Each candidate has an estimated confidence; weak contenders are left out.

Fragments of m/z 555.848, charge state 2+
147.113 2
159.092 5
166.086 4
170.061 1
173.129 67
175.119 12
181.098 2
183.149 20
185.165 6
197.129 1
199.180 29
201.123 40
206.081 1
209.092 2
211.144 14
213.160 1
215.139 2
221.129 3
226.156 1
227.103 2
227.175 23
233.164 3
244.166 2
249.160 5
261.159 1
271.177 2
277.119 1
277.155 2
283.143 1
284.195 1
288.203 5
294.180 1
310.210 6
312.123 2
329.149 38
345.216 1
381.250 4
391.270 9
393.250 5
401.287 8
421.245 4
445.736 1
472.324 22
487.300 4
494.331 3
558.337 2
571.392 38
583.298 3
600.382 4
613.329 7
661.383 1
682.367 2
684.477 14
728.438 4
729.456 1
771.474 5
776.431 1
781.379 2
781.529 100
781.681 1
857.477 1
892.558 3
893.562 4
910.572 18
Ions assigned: {"y1 +R": 175.119, "y2 +L": 288.203, "y3 +L": 401.287, "y4 +A": 472.324, "y5 +V": 571.392, "y6 +I": 684.477, "y7 +P": 781.529, "y7++": 391.270, "y8 +E": 910.572, "b2 +SL": 201.123, "y2-NH3": 271.177, "y8-H2O": 892.558, "a2": 173.129, "internal PI-CO": 183.149, "internal IV-CO": 185.165, "internal LL-CO": 199.180, "internal EP-H2O": 209.092, "internal PI": 211.144, "internal IV": 213.160, "internal EP": 227.103, "internal LL": 227.175, "internal IVA": 284.195, "internal PIV": 310.210, "internal PIVA": 381.250, "internal PIVAL": 494.331, "y8-H2O isotope": 893.562}
Putative IDs:
1) SLEPIVALLR (confidence 0.99)
Modifications: none | Theoretical neutral mass: 1109.6808 Da | Bonds covered: 8 of 9 | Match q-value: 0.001 | Precursor neutral mass: 1109.681 Da

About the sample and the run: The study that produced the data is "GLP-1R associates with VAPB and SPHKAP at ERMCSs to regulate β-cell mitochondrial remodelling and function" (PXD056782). The specimen is from Rattus norvegicus. Digestion enzyme: trypsin. Fragmentation: HCD; instrument: Q Exactive.